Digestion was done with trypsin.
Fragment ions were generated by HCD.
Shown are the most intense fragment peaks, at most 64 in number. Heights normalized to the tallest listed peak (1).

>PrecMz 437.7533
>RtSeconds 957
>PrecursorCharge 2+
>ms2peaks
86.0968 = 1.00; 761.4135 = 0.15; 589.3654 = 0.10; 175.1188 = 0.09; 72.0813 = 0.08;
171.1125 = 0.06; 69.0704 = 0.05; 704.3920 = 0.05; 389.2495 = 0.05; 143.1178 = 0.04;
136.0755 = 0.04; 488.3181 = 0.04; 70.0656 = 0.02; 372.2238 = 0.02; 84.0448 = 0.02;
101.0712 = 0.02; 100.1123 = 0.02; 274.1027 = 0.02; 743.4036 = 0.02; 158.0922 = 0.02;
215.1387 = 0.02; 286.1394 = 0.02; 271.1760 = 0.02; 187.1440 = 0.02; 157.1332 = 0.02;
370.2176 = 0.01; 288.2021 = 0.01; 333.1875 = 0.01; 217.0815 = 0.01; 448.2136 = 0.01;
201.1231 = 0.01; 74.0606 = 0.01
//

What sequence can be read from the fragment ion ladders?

Neutral mass 873.492 Da (precursor m/z 437.7533, 2+).

Series: y; read from: C-terminus; start: water plus a proton (19.018):
y1 175.1188: +156.1010 = R
y2 288.2021: +113.0833 = L/I
y3 389.2495: +101.0474 = T
y4 488.3181: +99.0686 = V
y5 589.3654: +101.0473 = T
y6 704.3920: +115.0266 = D
y7 761.4135: +57.0215 = G
MH+ exceeds the last y ion by 113.09, corresponding to L/I

b series, N-terminal end first, starting from the mass of a proton (1.007):
b2 171.1125: +170.1052 = possibly A + V, or G + L/I (order not shown)
b3 286.1394: +115.0269 = D

With a calculated mass of 873.492 Da, IGDTVTIR is the matched peptide. The mass differences alone cannot distinguish L from I.

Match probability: 99%
Ion assignments: 72.0813: V immonium, 74.0606: T immonium, 86.0968: L/I immonium, 143.1178: a2, 158.0922: y1-NH3, 171.1125: b2, 175.1188: y1, 187.1440: int TI-CO, 201.1231: int TV, 215.1387: int TI, 217.0815: int DT, 271.1760: y2-NH3, 274.1027: int GDT, 286.1394: b3, 288.2021: y2, 372.2238: y3-NH3, 389.2495: y3, 488.3181: y4, 589.3654: y5, 704.3920: y6, 743.4036: y7-H2O, 761.4135: y7